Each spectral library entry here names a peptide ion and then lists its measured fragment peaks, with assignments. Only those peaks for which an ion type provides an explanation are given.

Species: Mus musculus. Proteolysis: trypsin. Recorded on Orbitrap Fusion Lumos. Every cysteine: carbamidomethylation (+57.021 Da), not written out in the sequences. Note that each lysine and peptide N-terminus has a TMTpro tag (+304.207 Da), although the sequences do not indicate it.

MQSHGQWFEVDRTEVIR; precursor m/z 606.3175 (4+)
101.072 40 Imm-Q
102.056 68 Imm-E
110.072 999 Imm-H
120.081 133 Imm-F
158.093 39 y1-NH3
159.093 108 Imm-W
175.120 285 y1
186.088 46 internal GQ
195.089 45 internal HG
197.104 34 internal SH-CO
225.100 36 internal SH
288.205 34 y2
305.215 66 whole tag
387.233 60 y6(2+)
423.219 85 b5(2+)
436.258 173 b1
487.249 35 b6(2+)
494.285 59 y8(2+)
516.318 38 y4
564.315 164 b2
617.371 49 y5
623.359 64 a3
632.339 103 y10(2+)
634.331 42 b3-NH3
651.343 180 b3
725.384 81 y11(2+)
756.442 54 y6-NH3
780.909 44 y12-NH3(2+)
781.405 47 y12-NH3(2+)+i
789.420 63 y12(2+)
817.920 241 y13(2+)
871.468 61 y7-NH3
970.536 43 y8-NH3
1099.587 51 y9-NH3
1246.645 46 y10-NH3
Estimated confidence: 0.99

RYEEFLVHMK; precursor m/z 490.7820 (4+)
104.054 89 Imm-M
110.072 999 Imm-H
120.082 157 Imm-F
136.076 86 Imm-Y
305.217 115 whole tag
441.736 142 b4(2+)
451.323 228 y1
515.271 184 b5(2+)
571.814 266 b6(2+)
582.362 229 y2
607.357 65 b2-NH3
621.354 92 b7(2+)
719.426 41 y3
1029.538 79 b5
1142.629 62 b6
1241.697 33 b7
Estimated confidence: 0.99

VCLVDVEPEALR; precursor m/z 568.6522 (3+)
102.056 103 Imm-E
175.120 390 y1
187.109 210 internal VD-CO
199.108 76 internal EP-CO
215.103 114 internal VD
227.104 150 internal EP
271.178 64 y2-NH3
288.205 178 y2
293.173 83 y5(2+)
298.141 201 internal PEA
305.216 193 whole tag
359.242 178 y3
376.290 126 a1
404.285 612 b1
488.288 160 y4
536.317 113 a2
564.317 965 b2
585.338 999 y5
677.401 599 b3
714.385 182 y6
813.450 207 y7
891.494 352 b5
928.476 447 y8
Estimated confidence: 0.99

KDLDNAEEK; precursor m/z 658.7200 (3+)
305.216 889 whole tag
451.323 999 y1
540.835 406 b4(2+)
580.364 481 y2
597.855 414 b5(2+)
709.403 369 y3
894.480 632 y5
Estimated confidence: 0.99